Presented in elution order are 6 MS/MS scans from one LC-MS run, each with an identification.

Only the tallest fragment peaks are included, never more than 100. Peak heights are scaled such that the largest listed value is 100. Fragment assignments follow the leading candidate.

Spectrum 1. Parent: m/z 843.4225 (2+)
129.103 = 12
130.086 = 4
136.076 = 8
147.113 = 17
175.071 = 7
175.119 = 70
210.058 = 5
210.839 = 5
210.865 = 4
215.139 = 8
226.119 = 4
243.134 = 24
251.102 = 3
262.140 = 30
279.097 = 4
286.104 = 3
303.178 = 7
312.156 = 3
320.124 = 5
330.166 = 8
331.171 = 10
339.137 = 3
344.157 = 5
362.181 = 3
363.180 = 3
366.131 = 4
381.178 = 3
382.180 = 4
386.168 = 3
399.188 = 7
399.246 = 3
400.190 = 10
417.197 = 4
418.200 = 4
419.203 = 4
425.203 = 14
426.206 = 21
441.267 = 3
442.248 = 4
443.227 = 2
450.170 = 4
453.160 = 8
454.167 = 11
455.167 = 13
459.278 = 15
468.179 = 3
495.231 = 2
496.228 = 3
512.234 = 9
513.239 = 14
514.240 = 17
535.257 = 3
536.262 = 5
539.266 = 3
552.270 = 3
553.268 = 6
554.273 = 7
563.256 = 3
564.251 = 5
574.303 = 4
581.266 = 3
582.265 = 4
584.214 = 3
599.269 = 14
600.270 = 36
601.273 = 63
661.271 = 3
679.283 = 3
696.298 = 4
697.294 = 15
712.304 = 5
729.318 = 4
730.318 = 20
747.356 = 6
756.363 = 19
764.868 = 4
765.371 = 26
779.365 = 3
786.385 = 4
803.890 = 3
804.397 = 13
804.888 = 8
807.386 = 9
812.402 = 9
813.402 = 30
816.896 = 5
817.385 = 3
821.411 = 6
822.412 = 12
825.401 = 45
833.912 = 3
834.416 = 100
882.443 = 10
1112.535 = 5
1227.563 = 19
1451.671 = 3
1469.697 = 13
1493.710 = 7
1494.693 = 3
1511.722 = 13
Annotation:
175.119 → y1 +R
459.278 → y3 +QR
574.303 → y4 +D
804.397 → y6 +TE
344.157 → b3 +NTQ
443.227 → b4 +V
882.443 → b8
1112.535 → b10 +TE
1227.563 → b11 +D
1511.722 → b13 +QR
756.363 → b13(2+)
441.267 → y3-18
442.248 → y3-17
1493.710 → b13-18
1494.693 → b13-17
747.356 → b13-18(2+)
834.416 → precursor-18(2+)
Peptide call: NTQVPARDTEDQRR - secure, 98%
Neutral mass: 1684.830 Da | Residues the ladder does not order: N1-Q3, P5-D8, T9-E10, Q12-R13

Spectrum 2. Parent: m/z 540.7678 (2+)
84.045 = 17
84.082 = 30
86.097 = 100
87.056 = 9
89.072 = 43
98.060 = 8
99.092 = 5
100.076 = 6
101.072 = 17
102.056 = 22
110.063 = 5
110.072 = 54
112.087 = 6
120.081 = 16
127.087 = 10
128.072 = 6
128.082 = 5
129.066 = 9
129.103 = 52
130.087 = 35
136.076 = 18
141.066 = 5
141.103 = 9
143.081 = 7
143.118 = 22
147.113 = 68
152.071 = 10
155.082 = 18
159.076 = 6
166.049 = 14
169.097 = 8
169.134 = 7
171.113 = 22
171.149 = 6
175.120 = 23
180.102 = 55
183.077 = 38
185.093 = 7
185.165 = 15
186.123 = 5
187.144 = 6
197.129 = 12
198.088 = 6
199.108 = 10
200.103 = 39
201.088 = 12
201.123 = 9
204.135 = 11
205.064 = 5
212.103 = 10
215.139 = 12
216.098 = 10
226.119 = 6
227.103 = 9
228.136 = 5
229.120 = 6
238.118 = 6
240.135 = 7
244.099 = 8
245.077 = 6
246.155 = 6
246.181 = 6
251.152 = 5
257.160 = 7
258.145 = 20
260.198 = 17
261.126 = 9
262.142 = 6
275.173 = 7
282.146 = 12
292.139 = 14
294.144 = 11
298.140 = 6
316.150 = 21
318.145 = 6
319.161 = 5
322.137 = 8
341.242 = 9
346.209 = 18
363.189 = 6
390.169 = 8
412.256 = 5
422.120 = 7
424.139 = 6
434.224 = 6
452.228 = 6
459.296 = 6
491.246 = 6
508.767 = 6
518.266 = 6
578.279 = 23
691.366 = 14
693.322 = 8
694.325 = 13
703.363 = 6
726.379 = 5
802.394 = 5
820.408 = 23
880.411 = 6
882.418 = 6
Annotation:
147.113 → y1 +K
262.142 → y2 +D
363.189 → y3 +T
434.224 → y4 +A
491.246 → y5 +G
578.279 → y6 +S
691.366 → y7 +L
820.408 → y8 +E
261.126 → b2 +IM(+15.99)
390.169 → b3 +E
129.103 → y1-18
130.087 → y1-17
802.394 → y8-18
197.129 → b2-64
508.767 → precursor-64(2+)
198.088 → SGA-18 internal
216.098 → SGA internal
240.135 → LSG-18 internal
258.145 → LSG internal
84.045 → Imm-E-18
84.082 → Imm-K-17
86.097 → Imm-L/I
102.056 → Imm-E
Peptide call: IM(+15.99)ELSGATDK - secure, 99%
Neutral mass: 1079.521 Da | Residues the ladder does not order: I1-M2

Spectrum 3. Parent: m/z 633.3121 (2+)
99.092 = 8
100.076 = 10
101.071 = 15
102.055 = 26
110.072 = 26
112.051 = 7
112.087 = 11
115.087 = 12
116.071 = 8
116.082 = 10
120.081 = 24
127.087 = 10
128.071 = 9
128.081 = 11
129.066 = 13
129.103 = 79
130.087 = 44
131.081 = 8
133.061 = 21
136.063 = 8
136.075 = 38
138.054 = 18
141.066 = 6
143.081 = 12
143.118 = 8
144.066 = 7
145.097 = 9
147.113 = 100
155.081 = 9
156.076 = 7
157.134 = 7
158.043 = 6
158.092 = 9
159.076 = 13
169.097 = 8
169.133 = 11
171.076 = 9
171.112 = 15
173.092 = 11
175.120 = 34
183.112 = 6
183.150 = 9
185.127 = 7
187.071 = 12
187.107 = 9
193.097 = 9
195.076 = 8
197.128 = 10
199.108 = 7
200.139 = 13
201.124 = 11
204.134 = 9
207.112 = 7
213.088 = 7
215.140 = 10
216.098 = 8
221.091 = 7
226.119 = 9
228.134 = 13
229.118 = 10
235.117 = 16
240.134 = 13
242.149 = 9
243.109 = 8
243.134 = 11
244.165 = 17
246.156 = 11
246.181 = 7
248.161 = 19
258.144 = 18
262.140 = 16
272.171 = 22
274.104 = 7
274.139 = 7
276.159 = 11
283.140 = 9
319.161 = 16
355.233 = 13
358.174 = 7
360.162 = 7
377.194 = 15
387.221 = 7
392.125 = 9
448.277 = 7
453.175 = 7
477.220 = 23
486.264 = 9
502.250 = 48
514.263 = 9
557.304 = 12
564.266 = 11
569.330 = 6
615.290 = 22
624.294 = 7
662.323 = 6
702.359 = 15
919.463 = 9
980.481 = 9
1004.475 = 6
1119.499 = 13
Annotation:
147.113 → y1 +K
262.140 → y2 +D
319.161 → y3 +G
564.266 → y6 +SSA
221.091 → b2 +GY
377.194 → b3 +R
702.359 → b6 +IPD
1004.475 → b10
1119.499 → b11 +D
129.103 → y1-18
130.087 → y1-17
514.263 → y10-18(2+)
360.162 → b3-17
569.330 → b5-18
193.097 → a2
624.294 → precursor-18(2+)
216.098 → SAG internal
112.087 → Imm-R-17
136.075 → Imm-Y
Peptide call: GYRIPDSSAGDK - secure, 98%
Neutral mass: 1264.610 Da | Residues the ladder does not order: G1-Y2, I4-D6, S7-A9

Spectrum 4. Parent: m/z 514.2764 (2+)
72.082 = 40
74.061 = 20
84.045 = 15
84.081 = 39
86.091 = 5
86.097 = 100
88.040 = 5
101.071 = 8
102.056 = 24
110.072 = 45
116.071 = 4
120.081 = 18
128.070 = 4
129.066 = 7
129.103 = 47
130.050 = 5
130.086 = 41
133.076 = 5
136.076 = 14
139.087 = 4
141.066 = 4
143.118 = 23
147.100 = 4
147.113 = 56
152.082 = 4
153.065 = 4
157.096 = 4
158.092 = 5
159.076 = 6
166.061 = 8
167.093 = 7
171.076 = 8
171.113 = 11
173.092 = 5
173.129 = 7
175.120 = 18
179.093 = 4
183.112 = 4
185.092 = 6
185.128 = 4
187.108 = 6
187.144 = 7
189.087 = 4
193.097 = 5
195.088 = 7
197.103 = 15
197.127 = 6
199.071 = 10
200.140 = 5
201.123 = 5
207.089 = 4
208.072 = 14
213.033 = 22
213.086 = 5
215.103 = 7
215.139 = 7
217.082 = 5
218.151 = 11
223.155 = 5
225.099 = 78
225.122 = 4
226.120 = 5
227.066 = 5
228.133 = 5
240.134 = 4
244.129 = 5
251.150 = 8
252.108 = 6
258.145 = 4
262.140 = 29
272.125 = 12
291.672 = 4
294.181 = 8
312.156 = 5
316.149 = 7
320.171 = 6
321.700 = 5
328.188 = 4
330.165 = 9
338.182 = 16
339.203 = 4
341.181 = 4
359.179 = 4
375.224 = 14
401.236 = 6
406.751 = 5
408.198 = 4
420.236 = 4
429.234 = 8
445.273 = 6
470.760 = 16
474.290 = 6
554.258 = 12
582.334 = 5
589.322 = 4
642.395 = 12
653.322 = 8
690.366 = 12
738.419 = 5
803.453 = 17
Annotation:
147.113 → y1 +K
262.140 → y2 +D
375.224 → y3 +L
474.290 → y4 +V
589.322 → y5 +D
690.366 → y6 +T
803.453 → y7 +L
470.760 → y8(2+) +H
225.099 → b2 +SH
338.182 → b3 +L
554.258 → b5 +TD
653.322 → b6 +V
129.103 → y1-18
130.086 → y1-17
244.129 → y2-18
207.089 → b2-18
320.171 → b3-18
197.103 → a2
187.108 → DV-28 internal
187.144 → LT-28 internal
189.087 → TD-28 internal
197.127 → LT-18 internal
199.071 → TD-18 internal
215.103 → DV internal
215.139 → LT internal
217.082 → TD internal
223.155 → HL-28 internal
251.150 → HL internal
312.156 → LTD-18 internal
316.149 → TDV internal
328.188 → DVL internal
330.165 → LTD internal
429.234 → LTDV internal
72.082 → Imm-V
74.061 → Imm-T
84.081 → Imm-K-17
86.097 → Imm-L/I
88.040 → Imm-D
110.072 → Imm-H
Peptide call: SHLTDVLDK - secure, 99%
Neutral mass: 1026.538 Da | Residues the ladder does not order: none

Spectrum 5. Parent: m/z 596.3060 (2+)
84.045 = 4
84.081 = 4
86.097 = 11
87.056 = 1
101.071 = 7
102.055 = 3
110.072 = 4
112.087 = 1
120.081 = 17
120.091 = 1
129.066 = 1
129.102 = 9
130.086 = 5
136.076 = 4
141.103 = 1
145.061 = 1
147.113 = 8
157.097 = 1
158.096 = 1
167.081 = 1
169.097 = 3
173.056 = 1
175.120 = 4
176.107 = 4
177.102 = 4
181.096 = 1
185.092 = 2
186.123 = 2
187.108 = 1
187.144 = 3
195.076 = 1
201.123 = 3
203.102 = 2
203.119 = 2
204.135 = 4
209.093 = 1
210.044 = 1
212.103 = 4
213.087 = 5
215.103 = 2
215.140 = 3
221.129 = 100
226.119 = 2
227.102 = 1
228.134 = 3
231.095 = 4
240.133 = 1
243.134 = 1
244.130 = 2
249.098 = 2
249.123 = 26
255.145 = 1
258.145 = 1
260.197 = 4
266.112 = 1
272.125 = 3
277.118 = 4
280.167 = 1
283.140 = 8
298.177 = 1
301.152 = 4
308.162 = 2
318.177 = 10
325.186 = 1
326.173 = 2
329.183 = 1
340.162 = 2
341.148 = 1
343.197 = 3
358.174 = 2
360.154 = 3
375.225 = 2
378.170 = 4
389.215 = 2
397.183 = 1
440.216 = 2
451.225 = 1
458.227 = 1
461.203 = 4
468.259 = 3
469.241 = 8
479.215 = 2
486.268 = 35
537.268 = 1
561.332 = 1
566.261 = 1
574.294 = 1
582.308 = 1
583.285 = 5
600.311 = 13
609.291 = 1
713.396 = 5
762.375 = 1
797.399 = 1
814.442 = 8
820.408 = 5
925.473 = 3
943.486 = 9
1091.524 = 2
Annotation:
147.113 → y1 +K
204.135 → y2 +G
318.177 → y3 +N
389.215 → y4 +A
486.268 → y5 +P
600.311 → y6 +N
713.396 → y7 +I
814.442 → y8 +T
943.486 → y9 +E
249.123 → b2 +TF
378.170 → b3 +E
479.215 → b4 +T
129.102 → y1-18
130.086 → y1-17
186.123 → y2-18
187.108 → y2-17
301.152 → y3-17
469.241 → y5-17
583.285 → y6-17
925.473 → y9-18
537.268 → y10-17(2+)
360.154 → b3-18
461.203 → b4-18
574.294 → b5-18
221.129 → a2
141.103 → PA-28 internal
169.097 → PA internal
187.144 → TI-28 internal
212.103 → NP internal
215.140 → TI internal
228.134 → IN internal
277.118 → FE internal
283.140 → NPA internal
325.186 → INP internal
329.183 → TIN internal
340.162 → PANG internal
397.183 → NPAN internal
458.227 → ETIN internal
84.045 → Imm-E-18
84.081 → Imm-K-17
86.097 → Imm-L/I
87.056 → Imm-N
102.055 → Imm-E
120.081 → Imm-F
Peptide call: TFETINPANGK - secure, 99%
Neutral mass: 1190.597 Da | Residues the ladder does not order: T1-F2

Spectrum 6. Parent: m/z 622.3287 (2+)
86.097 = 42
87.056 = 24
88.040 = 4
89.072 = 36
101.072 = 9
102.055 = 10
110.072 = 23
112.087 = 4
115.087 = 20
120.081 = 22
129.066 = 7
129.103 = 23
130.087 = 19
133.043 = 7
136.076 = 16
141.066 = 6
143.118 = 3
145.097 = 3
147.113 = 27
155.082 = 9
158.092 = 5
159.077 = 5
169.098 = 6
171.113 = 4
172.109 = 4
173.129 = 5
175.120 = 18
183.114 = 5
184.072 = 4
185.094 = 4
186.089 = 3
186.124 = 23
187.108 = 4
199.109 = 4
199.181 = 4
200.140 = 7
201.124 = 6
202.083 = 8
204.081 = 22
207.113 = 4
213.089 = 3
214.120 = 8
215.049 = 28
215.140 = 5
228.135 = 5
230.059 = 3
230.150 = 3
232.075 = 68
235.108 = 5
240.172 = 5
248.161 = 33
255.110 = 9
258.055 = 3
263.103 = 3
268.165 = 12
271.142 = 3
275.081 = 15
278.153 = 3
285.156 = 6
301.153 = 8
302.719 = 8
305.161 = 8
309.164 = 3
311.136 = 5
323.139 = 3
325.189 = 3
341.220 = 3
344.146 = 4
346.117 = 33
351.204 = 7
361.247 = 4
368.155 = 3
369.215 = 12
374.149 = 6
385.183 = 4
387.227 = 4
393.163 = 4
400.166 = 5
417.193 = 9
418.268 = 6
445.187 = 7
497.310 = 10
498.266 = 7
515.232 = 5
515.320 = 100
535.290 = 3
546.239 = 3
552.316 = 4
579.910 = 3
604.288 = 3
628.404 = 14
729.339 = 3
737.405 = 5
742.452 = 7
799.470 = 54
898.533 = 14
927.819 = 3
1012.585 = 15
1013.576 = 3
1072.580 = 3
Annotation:
147.113 → y1 +K
248.161 → y2 +T
361.247 → y3 +I
418.268 → y4 +G
515.320 → y5 +P
628.404 → y6 +L
742.452 → y7 +N
799.470 → y8 +G
898.533 → y9 +V
1012.585 → y10 +N
232.075 → b2 +AC(+57.02)
346.117 → b3 +N
445.187 → b4 +V
729.339 → b7 +GNL
129.103 → y1-18
130.087 → y1-17
230.150 → y2-18
497.310 → y5-18
204.081 → a2
417.193 → a4
143.118 → GI-28 internal
155.082 → PG internal
171.113 → GI internal
186.124 → NV-28 internal
200.140 → NL-28 internal
214.120 → NV internal
215.140 → IT internal
228.135 → NL internal
268.165 → LPG internal
271.142 → NVG internal
275.081 → C(+57.02)N internal
285.156 → GNL internal
325.189 → NLP internal
369.215 → PGIT internal
374.149 → C(+57.02)NV internal
385.183 → NVGN internal
86.097 → Imm-L/I
87.056 → Imm-N
133.043 → Imm-C(cam)
Peptide call: AC(+57.02)NVGNLPGITK - secure, 99%
Neutral mass: 1242.643 Da | Residues the ladder does not order: A1-C2

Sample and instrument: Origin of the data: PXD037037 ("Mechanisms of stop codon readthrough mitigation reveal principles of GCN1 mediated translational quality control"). Species in the dataset: Caenorhabditis elegans and Homo sapiens. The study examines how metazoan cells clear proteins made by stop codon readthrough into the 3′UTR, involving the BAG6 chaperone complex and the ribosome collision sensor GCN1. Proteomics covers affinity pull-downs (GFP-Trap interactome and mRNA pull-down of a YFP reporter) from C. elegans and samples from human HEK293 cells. Enzyme used for proteolysis: trypsin. Instrument and fragmentation method: Q Exactive HF, HCD.